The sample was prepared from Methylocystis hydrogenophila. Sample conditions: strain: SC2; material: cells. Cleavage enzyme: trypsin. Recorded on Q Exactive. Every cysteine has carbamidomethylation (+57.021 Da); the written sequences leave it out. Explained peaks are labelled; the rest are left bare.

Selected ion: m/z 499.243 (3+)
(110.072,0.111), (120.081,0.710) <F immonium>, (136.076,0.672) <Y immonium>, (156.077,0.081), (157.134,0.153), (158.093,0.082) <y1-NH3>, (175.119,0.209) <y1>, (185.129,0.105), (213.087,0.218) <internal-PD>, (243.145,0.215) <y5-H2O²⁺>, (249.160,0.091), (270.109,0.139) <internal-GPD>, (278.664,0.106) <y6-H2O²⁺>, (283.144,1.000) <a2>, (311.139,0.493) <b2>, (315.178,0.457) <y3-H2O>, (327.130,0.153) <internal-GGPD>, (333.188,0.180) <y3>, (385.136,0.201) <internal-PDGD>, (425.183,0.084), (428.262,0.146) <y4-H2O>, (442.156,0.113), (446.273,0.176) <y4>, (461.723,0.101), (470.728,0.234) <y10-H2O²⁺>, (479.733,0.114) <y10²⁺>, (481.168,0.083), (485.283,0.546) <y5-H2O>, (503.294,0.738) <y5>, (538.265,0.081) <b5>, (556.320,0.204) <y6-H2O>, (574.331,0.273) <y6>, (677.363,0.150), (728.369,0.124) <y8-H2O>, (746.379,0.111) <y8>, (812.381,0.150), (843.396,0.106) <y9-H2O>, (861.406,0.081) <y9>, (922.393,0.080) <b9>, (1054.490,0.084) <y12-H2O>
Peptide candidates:
* FYIGGPDGDAGLTGR (0.99)
PTMs: none; Calculated monoisotopic mass: 1494.7103 Da; Explained intensity: 87%; Bonds covered: 9 of 14